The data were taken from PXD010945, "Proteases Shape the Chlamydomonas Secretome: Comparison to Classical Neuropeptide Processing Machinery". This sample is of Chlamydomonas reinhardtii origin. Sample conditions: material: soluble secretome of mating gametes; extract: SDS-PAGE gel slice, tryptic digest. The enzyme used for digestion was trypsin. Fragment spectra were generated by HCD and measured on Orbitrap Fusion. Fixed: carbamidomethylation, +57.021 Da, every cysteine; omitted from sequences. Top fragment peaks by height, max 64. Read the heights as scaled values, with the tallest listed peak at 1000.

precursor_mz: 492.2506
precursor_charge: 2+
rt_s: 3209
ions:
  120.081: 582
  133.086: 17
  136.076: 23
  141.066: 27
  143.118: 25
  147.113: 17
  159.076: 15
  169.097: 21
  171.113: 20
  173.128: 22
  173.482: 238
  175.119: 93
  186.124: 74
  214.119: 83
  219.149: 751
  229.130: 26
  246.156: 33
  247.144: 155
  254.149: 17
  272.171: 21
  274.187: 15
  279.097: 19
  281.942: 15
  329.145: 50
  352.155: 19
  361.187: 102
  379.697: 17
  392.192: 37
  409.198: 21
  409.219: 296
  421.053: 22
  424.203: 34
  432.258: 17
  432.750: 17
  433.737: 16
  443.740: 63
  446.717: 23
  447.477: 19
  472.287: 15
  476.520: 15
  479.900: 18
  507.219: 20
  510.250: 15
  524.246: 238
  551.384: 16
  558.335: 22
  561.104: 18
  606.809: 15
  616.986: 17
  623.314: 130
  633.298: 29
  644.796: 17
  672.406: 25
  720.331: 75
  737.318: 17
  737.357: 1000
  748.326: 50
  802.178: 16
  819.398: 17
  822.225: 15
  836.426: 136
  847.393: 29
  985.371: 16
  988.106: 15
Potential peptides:
- FVNVDYAR - 99%
Modified residues: none
Theoretical neutral mass: 982.4872 Da
Intensity explained: 77%
Source protein: Nudix hydrolase domain-containing protein (CHLRE_16g658075v5, A0A2K3CTD0)
Location: 37-44
Neutral mass: 982.487 Da
Stretches of unproven order: none
Peak identities: 120.081 (immonium F); 136.076 (immonium Y); 175.119 (y1); 186.124 (int. VN-CO); 214.119 (int. VN); 219.149 (a2); 246.156 (y2); 247.144 (b2); 279.097 (int. DY); 329.145 (int. NVD); 361.187 (b3); 392.192 (y3-NH3); 409.219 (y3); 507.219 (y4-NH3); 524.246 (y4); 623.314 (y5); 720.331 (b6-H2O); 737.357 (y6); 819.398 (y7-NH3); 836.426 (y7)